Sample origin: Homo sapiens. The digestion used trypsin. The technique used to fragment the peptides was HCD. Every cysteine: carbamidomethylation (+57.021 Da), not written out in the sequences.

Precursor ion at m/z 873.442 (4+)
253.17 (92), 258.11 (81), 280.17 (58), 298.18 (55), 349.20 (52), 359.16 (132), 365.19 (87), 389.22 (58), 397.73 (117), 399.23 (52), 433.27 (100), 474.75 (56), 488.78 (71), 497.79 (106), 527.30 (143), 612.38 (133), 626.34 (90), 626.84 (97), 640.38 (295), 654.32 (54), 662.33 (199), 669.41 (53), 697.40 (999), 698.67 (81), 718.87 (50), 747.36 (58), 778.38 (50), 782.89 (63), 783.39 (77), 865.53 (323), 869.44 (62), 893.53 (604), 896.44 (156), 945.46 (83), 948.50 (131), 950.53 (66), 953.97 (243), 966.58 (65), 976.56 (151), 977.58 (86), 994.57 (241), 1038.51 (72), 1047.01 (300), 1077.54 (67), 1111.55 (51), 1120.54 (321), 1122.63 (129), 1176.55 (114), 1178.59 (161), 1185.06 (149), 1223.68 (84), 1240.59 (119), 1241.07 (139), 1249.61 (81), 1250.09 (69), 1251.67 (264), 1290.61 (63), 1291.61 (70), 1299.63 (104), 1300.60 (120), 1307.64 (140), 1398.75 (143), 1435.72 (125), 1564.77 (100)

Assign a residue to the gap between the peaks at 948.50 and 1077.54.
It works out to 129.04, which fits glutamate (E) (residue mass 129.04).

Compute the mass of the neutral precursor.
First m/z − 1.00728, then × 4: 3489.739 Da.

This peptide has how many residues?
Residues: 29.

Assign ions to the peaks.
365.19 is y3; 778.38 is y6; 948.50 is y8; 474.75 is y8++; 1077.54 is y9; 1178.59 is y10; 1307.64 is y11; 654.32 is y11++; 1435.72 is y12; 1564.77 is y13; 782.89 is y13++; 896.44 is y15++; 953.97 is y16++; 1047.01 is y17++; 1120.54 is y18++; 747.36 is y18+++; 1185.06 is y19++; 1299.63 is y21++; 399.23 is b3; 527.30 is b4; 640.38 is b5; 697.40 is b6; 349.20 is b6++; 397.73 is b7++; 893.53 is b8; 994.57 is b9; 497.79 is b9++; 1122.63 is b10; 1251.67 is b11; 626.34 is b11++; 1398.75 is b12; 1290.61 is y11-NH3; 945.46 is y16-NH3++; 1111.55 is y18-H2O++; 1176.55 is y19-NH3++; 1240.59 is y20-NH3++; 253.17 is b2-NH3; 389.22 is b7-NH3++; 976.56 is b9-H2O; 488.78 is b9-H2O++; 612.38 is a5; 669.41 is a6; 865.53 is a8; 966.58 is a9; 1223.68 is a11; 258.11 is EQ internal; 280.17 is PVT-H2O internal; 298.18 is PVT internal; 359.16 is TQE internal; 626.84 is b11++ isotope; 783.39 is y13++ isotope; 1291.61 is y11-NH3 isotope

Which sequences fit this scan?
  LREQLGPVTQEFWDNLEKETEGLRQEMSK (confident)

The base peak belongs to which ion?
What appears at m/z 697.40 is b6, namely the first 6 residues (LREQLG), charge 1+.

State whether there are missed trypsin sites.
After R2, K18 and R24; 3 in total.

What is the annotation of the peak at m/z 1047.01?
m/z 1047.01 is identified as y17++, representing the last 17 residues (WDNLEKETEGLRQEMSK), charge 2+.